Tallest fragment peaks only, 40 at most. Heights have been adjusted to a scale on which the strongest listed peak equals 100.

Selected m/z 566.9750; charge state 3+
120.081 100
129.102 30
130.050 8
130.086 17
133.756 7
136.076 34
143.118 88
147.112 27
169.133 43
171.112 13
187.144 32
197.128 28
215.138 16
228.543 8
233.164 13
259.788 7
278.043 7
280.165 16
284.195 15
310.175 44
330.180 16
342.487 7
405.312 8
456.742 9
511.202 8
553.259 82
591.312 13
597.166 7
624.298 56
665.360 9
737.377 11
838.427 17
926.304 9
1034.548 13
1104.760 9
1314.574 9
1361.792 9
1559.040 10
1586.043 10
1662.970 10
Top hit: GLIFSFPVTIAGGEYK (secure)
Modified residues: none; Calculated monoisotopic mass: 1697.9029 Da; Share of listed intensity explained: 79%; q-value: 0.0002; Organism: Brugia malayi; Measured neutral mass: 1697.903 Da; Residues the ladder does not order: G1-L2, F4-S5, P7-V8, G12-E14
Interpreted peaks: 120.081 = Imm-F; 129.102 = y1-H2O; 130.086 = y1-NH3; 136.076 = Imm-Y; 143.118 = a2; 147.112 = y1; 169.133 = PV-CO internal; 171.112 = b2; 187.144 = TI-CO internal; 197.128 = PV internal; 215.138 = TI internal; 284.195 = b3; 310.175 = y2; 553.259 = y5; 591.312 = y11(2+); 624.298 = y6; 665.360 = b6; 737.377 = y7; 838.427 = y8; 1034.548 = y10

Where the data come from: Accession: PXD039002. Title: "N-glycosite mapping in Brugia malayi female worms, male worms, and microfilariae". Derived from Brugia malayi. Conditions of this sample: material: whole worms; time: adult female; treatment: PNGase F deglycosylation in 18O water; extract: total tryptic peptides (no enrichment). The protease here was trypsin. MS/MS on Q Exactive, fragmentation by HCD.